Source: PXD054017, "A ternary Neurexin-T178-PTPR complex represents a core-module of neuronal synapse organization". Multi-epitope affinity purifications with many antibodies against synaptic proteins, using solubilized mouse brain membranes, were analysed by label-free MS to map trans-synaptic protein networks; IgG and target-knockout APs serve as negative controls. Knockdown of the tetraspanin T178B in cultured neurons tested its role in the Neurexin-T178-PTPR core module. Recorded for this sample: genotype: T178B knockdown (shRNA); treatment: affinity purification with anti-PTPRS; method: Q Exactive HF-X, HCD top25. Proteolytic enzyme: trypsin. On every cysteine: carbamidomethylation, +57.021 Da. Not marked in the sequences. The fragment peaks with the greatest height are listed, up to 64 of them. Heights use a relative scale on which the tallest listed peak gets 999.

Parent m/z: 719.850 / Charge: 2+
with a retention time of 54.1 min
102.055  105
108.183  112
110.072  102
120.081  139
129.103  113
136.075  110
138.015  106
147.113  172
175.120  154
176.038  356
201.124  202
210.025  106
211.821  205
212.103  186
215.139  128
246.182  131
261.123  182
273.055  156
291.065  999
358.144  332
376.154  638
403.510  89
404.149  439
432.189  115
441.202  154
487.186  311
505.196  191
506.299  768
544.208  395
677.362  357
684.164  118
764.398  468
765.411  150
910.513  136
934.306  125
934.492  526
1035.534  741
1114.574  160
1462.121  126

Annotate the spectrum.
291.065: b2 | 506.299: y4 | 1035.534: y10 | 376.154: a3 | 934.492: y9 | 764.398: y7 | 404.149: b3 | 544.208: b5-H2O | 677.362: y6 | 176.038: b1 | 487.186: b4-H2O | 201.124: internal LS | 505.196: b4 | 212.103: internal NP | 261.123: internal PY | 147.113: y1 | 273.055: b2-H2O | 441.202: b4-CH4SO | 246.182: y2 | 215.139: internal IT | 432.189: internal GNPY | 129.103: y1-H2O | 136.075: imm. Y

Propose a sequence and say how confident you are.
(+27.99)-M(+15.99)DITGLSGNPYVK
Posterior probability: 90%

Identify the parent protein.
Synaptotagmin-11 (Syt11, Q9R0N3, Mus musculus), residues 320 to 332; the same sequence is also encoded elsewhere (other genes: 1).

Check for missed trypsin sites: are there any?
The peptide contains none.